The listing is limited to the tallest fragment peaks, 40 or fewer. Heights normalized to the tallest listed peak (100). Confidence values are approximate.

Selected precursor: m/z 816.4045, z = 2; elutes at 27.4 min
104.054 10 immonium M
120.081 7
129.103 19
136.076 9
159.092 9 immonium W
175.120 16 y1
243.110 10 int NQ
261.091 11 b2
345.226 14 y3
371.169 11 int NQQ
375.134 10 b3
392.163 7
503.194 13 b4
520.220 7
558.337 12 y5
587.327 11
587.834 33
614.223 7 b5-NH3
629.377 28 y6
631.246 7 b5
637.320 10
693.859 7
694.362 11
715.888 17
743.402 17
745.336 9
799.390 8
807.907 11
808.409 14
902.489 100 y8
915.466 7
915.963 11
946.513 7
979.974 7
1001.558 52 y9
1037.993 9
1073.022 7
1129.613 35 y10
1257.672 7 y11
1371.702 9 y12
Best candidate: MENQQVSWANVGLR (99%)
Mods: none; Elemental formula: C69H110N22O22S; Calculated monoisotopic mass: 1630.7886 Da; Precursor error: +3.6 ppm; Backbone bonds with an ion: 9 of 13; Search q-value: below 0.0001; Protein: Recombinase (DEACI_1833, A0A8S0X4Y4); Species: Acididesulfobacillus acetoxydans; Neutral mass: 1630.794 Da; Order not shown by the fragments: M1-E2, S7-W8, N10-V11, G12-L13

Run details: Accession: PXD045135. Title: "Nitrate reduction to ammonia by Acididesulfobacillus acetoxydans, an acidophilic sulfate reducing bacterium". Sample organism: Acididesulfobacillus acetoxydans. Experimental condition: strain: DSM 29876; material: cells; medium: anoxic basal medium with glycerol and yeast extract; time: mid-exponential phase; treatment: sulfate as electron acceptor (20 mM sulfate). Peptides were produced with trypsin as the protease. Run on Orbitrap Exploris 480, fragmented with HCD.